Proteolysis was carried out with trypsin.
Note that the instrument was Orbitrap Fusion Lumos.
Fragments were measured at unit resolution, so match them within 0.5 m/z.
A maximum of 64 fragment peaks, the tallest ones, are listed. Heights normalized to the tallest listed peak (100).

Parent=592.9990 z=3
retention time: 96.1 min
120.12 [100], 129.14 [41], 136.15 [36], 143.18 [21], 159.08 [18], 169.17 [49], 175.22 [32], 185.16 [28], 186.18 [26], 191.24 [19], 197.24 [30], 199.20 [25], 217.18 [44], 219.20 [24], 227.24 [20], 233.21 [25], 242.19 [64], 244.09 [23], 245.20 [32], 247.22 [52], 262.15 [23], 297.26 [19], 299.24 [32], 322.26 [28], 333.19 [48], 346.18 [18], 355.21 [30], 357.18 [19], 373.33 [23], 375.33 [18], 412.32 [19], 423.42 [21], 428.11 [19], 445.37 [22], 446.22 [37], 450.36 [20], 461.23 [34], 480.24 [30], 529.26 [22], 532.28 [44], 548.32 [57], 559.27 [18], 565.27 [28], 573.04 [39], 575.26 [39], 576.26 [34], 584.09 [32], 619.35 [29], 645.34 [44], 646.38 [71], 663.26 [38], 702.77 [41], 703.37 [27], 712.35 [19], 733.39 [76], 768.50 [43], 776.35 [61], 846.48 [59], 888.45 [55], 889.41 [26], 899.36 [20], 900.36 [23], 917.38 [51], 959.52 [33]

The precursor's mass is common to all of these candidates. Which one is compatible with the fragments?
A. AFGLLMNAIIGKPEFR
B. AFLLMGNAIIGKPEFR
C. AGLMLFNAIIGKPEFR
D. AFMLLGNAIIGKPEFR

C, sequence AGLMLFNAIIGKPEFR. b and y ions matched to peaks: 10 for A, 12 for B, 15 for C and 11 for D.

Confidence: 99%
Explained peaks:
- imm. F, 120.12
- b2, 129.14
- y1, 175.22
- b3, 242.19
- y2, 322.26
- b4-H2O, 355.21
- b4, 373.33
- y8++, 480.24
- y4, 548.32
- y10++, 573.04
- y11++, 646.38
- y12++, 702.77
- y6, 733.39
- y13++, 768.50
- y7, 846.48
- y8, 959.52